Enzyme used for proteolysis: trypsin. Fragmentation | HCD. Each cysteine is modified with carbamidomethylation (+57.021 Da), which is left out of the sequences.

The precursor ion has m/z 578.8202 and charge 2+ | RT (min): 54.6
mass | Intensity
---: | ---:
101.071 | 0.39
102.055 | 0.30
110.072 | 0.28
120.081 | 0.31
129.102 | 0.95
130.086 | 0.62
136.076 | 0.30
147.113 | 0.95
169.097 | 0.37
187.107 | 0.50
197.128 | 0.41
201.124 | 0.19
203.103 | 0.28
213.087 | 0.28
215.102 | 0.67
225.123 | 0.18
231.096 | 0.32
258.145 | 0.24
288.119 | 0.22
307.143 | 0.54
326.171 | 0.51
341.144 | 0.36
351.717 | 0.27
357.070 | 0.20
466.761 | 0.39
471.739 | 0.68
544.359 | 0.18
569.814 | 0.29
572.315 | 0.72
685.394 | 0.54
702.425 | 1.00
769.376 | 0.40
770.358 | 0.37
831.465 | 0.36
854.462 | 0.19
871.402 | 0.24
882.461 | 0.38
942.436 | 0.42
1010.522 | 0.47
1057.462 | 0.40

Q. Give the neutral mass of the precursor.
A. Take the m/z, subtract 1.00728, multiply what remains by 2, and you get 1155.626 Da.

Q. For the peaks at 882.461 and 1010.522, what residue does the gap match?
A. They sit 128.061 apart, and that matches glutamine (Q) (residue mass 128.059).

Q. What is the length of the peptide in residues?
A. 10 residues long.

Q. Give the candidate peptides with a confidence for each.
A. {"[Gln->pyro-Glu]-QLTEGTRLQK": "almost certain"}

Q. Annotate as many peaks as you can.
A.
101.071  imm. Q
102.055  imm. E
129.102  y1-H2O
130.086  y1-NH3
147.113  y1
197.128  a2
203.103  internal TE-CO
213.087  internal TE-H2O
225.123  b2
231.096  internal TE
258.145  y2-NH3
288.119  internal TEG
326.171  b3
351.717  y6++
466.761  y8++
544.359  y4
569.814  prec-H2O++
685.394  y6-NH3
702.425  y6
769.376  b7
831.465  y7
882.461  b8
1010.522  b9

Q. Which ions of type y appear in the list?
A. y1, y4, y6, y7 and y8.